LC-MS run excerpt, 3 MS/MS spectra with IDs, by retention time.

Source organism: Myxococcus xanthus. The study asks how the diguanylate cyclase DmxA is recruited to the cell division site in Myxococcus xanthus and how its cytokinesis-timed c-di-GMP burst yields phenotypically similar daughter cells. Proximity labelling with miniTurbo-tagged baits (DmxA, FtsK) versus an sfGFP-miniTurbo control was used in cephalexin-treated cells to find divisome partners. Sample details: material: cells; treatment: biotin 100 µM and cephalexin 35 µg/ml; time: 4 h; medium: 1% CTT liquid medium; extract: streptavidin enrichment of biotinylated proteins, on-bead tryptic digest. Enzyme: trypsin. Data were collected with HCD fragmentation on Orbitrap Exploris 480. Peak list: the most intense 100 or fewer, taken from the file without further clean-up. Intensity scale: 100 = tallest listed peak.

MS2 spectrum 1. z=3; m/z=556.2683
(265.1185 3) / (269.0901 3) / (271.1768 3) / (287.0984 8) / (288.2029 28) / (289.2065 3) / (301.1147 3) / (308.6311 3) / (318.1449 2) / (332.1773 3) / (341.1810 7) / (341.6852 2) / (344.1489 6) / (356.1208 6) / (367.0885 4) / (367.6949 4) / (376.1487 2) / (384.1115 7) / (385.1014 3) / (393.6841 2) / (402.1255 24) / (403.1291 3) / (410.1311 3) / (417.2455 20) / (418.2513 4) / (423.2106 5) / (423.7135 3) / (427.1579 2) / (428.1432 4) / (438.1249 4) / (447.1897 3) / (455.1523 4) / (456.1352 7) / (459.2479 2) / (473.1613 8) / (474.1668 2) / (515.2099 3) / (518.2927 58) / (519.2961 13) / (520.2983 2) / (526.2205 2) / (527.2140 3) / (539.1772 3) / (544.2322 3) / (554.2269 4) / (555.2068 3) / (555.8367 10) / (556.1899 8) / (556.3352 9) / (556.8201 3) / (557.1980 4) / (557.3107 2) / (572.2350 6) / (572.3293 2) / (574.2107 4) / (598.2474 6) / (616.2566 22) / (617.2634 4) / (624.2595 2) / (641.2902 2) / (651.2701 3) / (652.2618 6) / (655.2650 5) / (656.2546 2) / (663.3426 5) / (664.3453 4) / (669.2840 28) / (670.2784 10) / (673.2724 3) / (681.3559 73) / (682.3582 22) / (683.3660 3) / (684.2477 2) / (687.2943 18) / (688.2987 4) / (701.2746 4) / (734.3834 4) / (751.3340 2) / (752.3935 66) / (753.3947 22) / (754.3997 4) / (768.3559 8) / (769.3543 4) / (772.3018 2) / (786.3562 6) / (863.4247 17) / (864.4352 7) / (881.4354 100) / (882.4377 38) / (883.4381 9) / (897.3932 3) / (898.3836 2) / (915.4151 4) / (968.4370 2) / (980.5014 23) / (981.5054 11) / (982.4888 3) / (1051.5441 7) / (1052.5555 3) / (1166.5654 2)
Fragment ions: 288.2029 [y2] | 417.2455 [y3] | 518.2927 [y4] | 681.3559 [y5] | 341.1810 [y5 2+] | 752.3935 [y6] | 881.4354 [y7] | 980.5014 [y8] | 1051.5441 [y9] | 1166.5654 [y10] | 616.2566 [b6] | 687.2943 [b7] | 786.3562 [b8] | 271.1768 [y2-NH3] | 663.3426 [y5-H2O] | 332.1773 [y5-H2O 2+] | 734.3834 [y6-H2O] | 367.6949 [y6-H2O 2+] | 863.4247 [y7-H2O] | 598.2474 [b6-H2O] | 669.2840 [b7-H2O] | 768.3559 [b8-H2O] | 897.3932 [b9-H2O] | 898.3836 [b9-NH3] | 968.4370 [b10-H2O] | 265.1185 [int(YT)] | 287.0984 [int(N[+0.9840]GN)] | 301.1147 [int(NDA)] | 402.1255 [int(N[+0.9840]GND)] | 289.2065 [y2 isotope] | 341.6852 [y5 2+ isotope] | 403.1291 [int(N[+0.9840]GND) isotope] | 418.2513 [y3 isotope] | 519.2961 [y4 isotope] | 520.2983 [y4 2nd isotope] | 617.2634 [b6 isotope] | 664.3453 [y5-H2O isotope] | 682.3582 [y5 isotope] | 683.3660 [y5 2nd isotope] | 688.2987 [b7 isotope] | 753.3947 [y6 isotope] | 754.3997 [y6 2nd isotope] | 769.3543 [b8-H2O isotope] | 864.4352 [y7-H2O isotope] | 882.4377 [y7 isotope] | 883.4381 [y7 2nd isotope] | 981.5054 [y8 isotope] | 1052.5555 [y9 isotope]
Candidate: TIN[+0.9840]GNDAVEAYTELR [85%] or TINGN[+0.9840]DAVEAYTELR [10%]
Mass error: -0.9 ppm; Share of listed intensity explained: 77%; Bonds covered: 9 of 14; Residues whose order the peaks leave open: T1-N5, L14-R15

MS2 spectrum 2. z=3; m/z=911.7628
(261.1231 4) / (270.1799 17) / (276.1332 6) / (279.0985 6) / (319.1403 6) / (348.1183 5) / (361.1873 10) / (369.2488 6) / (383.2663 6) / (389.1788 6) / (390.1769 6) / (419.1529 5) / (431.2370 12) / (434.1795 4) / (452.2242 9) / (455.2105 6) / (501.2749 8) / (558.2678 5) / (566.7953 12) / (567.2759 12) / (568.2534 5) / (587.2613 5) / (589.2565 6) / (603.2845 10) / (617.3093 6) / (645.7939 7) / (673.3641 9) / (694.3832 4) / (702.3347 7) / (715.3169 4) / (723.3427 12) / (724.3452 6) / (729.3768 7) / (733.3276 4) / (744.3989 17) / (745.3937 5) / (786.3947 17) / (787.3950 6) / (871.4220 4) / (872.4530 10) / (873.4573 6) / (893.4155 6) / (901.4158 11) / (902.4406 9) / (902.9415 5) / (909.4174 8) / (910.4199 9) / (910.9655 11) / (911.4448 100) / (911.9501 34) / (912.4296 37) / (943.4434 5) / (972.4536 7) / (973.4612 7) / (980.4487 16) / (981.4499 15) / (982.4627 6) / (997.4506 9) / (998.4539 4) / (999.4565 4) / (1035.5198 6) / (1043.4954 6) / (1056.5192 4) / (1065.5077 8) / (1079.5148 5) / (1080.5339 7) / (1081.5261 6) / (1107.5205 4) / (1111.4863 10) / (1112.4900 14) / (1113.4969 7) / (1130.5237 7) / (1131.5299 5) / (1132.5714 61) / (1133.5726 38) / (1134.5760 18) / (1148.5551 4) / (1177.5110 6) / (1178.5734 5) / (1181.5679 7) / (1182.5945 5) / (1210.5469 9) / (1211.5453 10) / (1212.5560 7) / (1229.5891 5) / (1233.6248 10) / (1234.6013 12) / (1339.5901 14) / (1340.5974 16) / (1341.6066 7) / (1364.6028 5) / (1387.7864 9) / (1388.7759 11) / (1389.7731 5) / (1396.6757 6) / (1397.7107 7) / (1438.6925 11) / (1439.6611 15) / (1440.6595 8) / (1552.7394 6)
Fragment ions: 431.2370 [y4] | 673.3641 [y6] | 744.3989 [y7] | 872.4530 [y8] | 1035.5198 [y9] | 1132.5714 [y10] | 566.7953 [y10 2+] | 1233.6248 [y11] | 617.3093 [y11 2+] | 1396.6757 [y12] | 1065.5077 [y18 2+] | 361.1873 [b3] | 603.2845 [b5] | 943.4434 [b8] | 558.2678 [y10-NH3 2+] | 390.1769 [int(FQN)] | 873.4573 [y8 isotope] | 1133.5726 [y10 isotope] | 1134.5760 [y10 2nd isotope]
Candidate: NVFQNPGWYTQ[+0.9840]YTPYQAEIAQGR selected as M+1 [85%]
Share of listed intensity explained: 25%; Bonds covered: 11 of 22; Residues whose order the peaks leave open: N1-F3, Q4-N5, P6-W8, Y9-Q11, E18-I19, A20-R23

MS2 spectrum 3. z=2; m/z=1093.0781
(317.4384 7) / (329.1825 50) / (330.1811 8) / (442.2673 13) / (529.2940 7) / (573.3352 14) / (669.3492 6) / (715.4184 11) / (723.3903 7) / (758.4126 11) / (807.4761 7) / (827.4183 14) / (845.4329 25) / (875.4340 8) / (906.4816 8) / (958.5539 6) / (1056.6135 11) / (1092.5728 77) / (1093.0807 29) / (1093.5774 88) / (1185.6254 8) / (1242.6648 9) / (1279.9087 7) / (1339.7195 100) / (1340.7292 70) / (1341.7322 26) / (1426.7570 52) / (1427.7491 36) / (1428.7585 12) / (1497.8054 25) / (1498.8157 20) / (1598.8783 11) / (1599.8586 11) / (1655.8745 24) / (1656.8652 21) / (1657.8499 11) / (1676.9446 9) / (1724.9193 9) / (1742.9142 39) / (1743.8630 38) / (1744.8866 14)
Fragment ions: 573.3352 [y5] | 715.4184 [y7] | 1056.6135 [y10] | 1185.6254 [y11] | 1242.6648 [y12] | 1339.7195 [y13] | 1426.7570 [y14] | 1497.8054 [y15] | 1655.8745 [y17] | 1742.9142 [y18] | 329.1825 [b3] | 442.2673 [b4] | 529.2940 [b5] | 758.4126 [b8] | 845.4329 [b9] | 1724.9193 [y18-H2O] | 669.3492 [b7-H2O] | 827.4183 [b9-H2O] | 1340.7292 [y13 isotope] | 1341.7322 [y13 2nd isotope] | 1427.7491 [y14 isotope] | 1428.7585 [y14 2nd isotope] | 1498.8157 [y15 isotope] | 1656.8652 [y17 isotope]
Candidate: SQLLSGTASPGEVLEAAGDLLR selected as M+1 [99%]
Share of listed intensity explained: 64%; Bonds covered: 11 of 21; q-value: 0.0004; Residues whose order the peaks leave open: S1-L3, G6-T7, V13-E15, G18-R22